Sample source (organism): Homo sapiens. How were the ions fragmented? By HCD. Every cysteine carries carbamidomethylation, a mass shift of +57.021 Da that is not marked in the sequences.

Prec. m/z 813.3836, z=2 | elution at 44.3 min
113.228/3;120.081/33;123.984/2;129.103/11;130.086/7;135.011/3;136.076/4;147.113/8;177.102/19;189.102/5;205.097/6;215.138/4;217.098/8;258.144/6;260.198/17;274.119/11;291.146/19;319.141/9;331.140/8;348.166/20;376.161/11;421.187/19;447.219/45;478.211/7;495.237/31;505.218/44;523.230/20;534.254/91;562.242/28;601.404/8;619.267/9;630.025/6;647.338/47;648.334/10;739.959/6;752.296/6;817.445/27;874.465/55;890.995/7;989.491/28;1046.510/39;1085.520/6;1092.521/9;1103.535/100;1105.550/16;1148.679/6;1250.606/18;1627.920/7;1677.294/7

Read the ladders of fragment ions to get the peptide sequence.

The precursor has m/z 813.3836 and charge 2+, which gives a neutral mass of 1624.753 Da.

y ions in order from the C-terminus, measured from water plus a proton (19.018):
y1 147.113: +128.095 = K
y(n) 447.219: +300.106 = a gap (could be H + Y, or N + W, in either order)
y(n) 534.254: +87.035 = S
y(n) 647.338: +113.084 = L/I
y(n) 817.445: +170.107 = a gap (could be A + V, or G + L/I, in either order)
y(n) 874.465: +57.020 = G
y(n) 989.491: +115.026 = D
y(n) 1046.510: +57.019 = G
y(n) 1103.535: +57.025 = G
y(n) 1250.606: +147.071 = F
Mass difference, last y ion to MH+: 375.15 = a stretch that the mass alone does not identify

Reading from the N-terminal end, the b series starts at a proton (1.007):
b2 205.097: +204.090 = a gap (could be F + G, in either order)
b(n) 319.141: +114.044 = perhaps N, or G + G
b(n) 376.161: +57.020 = G
b(n) 523.230: +147.069 = F
b(n) 752.296: +229.066 = a gap (could be D + N, in either order)
b(n) 1092.521: +340.225 = a stretch that the mass alone does not identify

So far the sequence reads [204.090 Da][114.044 Da]GFGGDG[170.107 Da]LS[300.106 Da]K, with masses in place of the unread parts. Each L may be isoleucine.

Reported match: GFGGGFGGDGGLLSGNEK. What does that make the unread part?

204.090 = GF (calculated 204.090)
114.044 = GG (calculated 114.043)
170.107 = GL (calculated 170.106)
300.106 = GNE (calculated 300.107)
Calculated mass 1624.748 Da; observed 1624.753 Da.

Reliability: 0.99
Matched peaks: y1 = 147.113, y4 = 447.219, y5 = 534.254, y6 = 647.338, y8 = 817.445, y9 = 874.465, y10 = 989.491, y11 = 1046.510, y12 = 1103.535, y13 = 1250.606, b2 = 205.097, b4 = 319.141, b5 = 376.161, b6 = 523.230, b9 = 752.296, b13 = 1092.521, y1-H2O = 129.103, y1-NH3 = 130.086, y2-H2O = 258.144, y12-H2O = 1085.520, b6-H2O = 505.218, b7-H2O = 562.242, b8-H2O = 619.267, a2 = 177.102, a4 = 291.146, a5 = 348.166, a6 = 495.237, immonium F = 120.081